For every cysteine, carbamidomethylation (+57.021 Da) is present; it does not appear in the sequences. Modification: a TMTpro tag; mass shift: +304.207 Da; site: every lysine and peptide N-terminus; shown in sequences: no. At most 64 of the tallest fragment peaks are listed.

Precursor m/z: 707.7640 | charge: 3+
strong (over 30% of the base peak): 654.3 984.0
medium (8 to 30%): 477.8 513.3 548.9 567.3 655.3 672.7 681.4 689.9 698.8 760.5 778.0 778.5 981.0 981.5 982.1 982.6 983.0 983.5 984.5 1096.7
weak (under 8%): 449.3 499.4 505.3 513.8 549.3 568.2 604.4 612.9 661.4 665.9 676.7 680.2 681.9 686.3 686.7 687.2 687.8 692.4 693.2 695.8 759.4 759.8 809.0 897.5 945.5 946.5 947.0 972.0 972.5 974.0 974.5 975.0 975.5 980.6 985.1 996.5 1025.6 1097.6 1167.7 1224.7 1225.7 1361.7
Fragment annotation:
| m/z | ion |
|---|---|
| 567.3 | y5+ |
| 1096.7 | y7+ |
| 548.9 | y7++ |
| 1167.7 | y8+ |
| 1224.7 | y9+ |
| 612.9 | y9++ |
| 1361.7 | y10+ |
| 681.4 | y10++ |
| 759.4 | y12++ |
| 809.0 | y13++ |
| 505.3 | b2+ |
| 604.4 | b3+ |
| 661.4 | b4+ |
| 760.5 | b5+ |
| 897.5 | b6+ |
| 477.8 | b7++ |
| 1025.6 | b8+ |
| 513.3 | b8++ |
| 778.0 | b10++ |
| 974.0 | b14++ |
| 981.5 | y6-H2O+ |
| 982.6 | y6-NH3+ |
| 568.2 | y5+ iso1 |
| 1097.6 | y7+ iso1 |
| 1225.7 | y9+ iso1 |
Candidate: TVVGVHGAPKPPPTR - 99%
Chemical formula: C84[13C]14H163N23[15N]4O24
Theoretical neutral mass: 2120.2715 Da
Bond coverage: 9 of 14
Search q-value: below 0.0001
Order not fixed by the main ion series: T1-V2, P9-K10, P11-T14

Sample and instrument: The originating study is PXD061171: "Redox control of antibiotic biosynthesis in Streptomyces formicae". The sample derives from Streptomyces formicae. Sample conditions: material: whole-cell biomass; medium: SFM agar; time: 5 days growth. The peptides result from digestion with trypsin. Instrument: Orbitrap Eclipse, CID. Expect fragment mass errors of up to 0.5 m/z.